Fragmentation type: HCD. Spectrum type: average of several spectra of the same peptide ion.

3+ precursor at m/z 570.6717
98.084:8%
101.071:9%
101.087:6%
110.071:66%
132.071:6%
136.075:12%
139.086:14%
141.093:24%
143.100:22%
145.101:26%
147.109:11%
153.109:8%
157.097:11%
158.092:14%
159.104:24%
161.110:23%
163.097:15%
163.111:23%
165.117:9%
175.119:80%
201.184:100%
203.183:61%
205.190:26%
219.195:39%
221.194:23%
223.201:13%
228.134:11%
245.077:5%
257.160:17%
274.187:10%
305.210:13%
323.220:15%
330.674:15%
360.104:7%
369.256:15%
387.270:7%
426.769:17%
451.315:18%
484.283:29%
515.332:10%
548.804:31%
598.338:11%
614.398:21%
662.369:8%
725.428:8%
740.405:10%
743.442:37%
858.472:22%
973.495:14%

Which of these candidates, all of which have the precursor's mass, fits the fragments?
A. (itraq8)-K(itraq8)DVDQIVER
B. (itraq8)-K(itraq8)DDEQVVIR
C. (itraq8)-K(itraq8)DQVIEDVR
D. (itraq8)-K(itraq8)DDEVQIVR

The answer is (itraq8)-K(itraq8)DDEVQIVR, option D. Matching the b and y ions to the spectrum gives 5 for A, 11 for B, 6 for C and 14 for D.

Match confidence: very strong
Peak labels: 175.119 -> y1, 274.187 -> y2, 387.270 -> y3, 515.332 -> y4, 614.398 -> y5, 743.442 -> y6, 858.472 -> y7, 973.495 -> y8, 369.256 -> b1 2+, 426.769 -> b2 2+, 484.283 -> b3 2+, 548.804 -> b4 2+, 598.338 -> b5 2+, 662.369 -> b6 2+, 158.092 -> y1-NH3, 257.160 -> y2-NH3, 725.428 -> y6-H2O, 360.104 -> internal DDE, 101.071 -> imm. Q, 305.210 -> intact tag